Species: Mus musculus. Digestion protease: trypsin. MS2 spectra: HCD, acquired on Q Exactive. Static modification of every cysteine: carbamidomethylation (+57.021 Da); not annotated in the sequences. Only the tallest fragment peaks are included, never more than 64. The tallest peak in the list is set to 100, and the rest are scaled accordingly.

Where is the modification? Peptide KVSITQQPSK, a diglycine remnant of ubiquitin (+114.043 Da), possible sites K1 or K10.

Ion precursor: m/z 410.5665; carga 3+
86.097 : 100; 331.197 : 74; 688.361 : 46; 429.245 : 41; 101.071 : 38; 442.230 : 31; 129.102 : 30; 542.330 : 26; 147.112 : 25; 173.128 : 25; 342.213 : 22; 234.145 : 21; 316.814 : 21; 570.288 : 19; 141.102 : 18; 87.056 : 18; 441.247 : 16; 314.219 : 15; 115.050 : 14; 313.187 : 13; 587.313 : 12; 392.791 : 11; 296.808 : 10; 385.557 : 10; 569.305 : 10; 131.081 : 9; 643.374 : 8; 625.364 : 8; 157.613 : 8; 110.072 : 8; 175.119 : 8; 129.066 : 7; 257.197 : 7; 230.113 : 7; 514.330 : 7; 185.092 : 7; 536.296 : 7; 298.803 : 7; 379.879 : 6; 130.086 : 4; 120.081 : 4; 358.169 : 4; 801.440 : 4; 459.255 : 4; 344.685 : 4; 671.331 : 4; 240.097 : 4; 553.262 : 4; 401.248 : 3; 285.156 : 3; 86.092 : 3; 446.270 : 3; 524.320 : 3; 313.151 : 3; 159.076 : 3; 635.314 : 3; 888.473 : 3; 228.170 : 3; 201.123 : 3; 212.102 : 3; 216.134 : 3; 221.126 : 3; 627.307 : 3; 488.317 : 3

The observation of y3 at 331.197, b3 at 429.245 and y6 at 688.361 is consistent with K1 and inconsistent with K10. The site of modification is K1; the peptide is K[+114.0429]VSITQQPSK.

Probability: 0.99
Ion assignments: 86.097 = imm(L/I) | 101.071 = imm(Q) | 129.102 = y1-H2O | 130.086 = y1-NH3 | 147.112 = y1 | 173.128 = SI-CO internal | 185.092 = PS internal | 201.123 = SI internal | 212.102 = TQ-H2O internal | 216.134 = y2-H2O | 221.126 = y4-H2O²⁺ | 230.113 = TQ internal | 234.145 = y2 | 285.156 = y5-H2O²⁺ | 313.151 = QPS internal | 313.187 = y3-H2O | 314.219 = a2 | 331.197 = y3 | 342.213 = b2 | 344.685 = y6²⁺ | 358.169 = TQQ internal | 401.248 = a3 | 429.245 = b3 | 441.247 = y4-H2O | 442.230 = y4-NH3 | 459.255 = y4 | 514.330 = a4 | 524.320 = b4-H2O | 542.330 = b4 | 569.305 = y5-H2O | 570.288 = y5-NH3 | 587.313 = y5 | 625.364 = b5-H2O | 643.374 = b5 | 671.331 = y6-NH3 | 688.361 = y6 | 801.440 = y7 | 888.473 = y8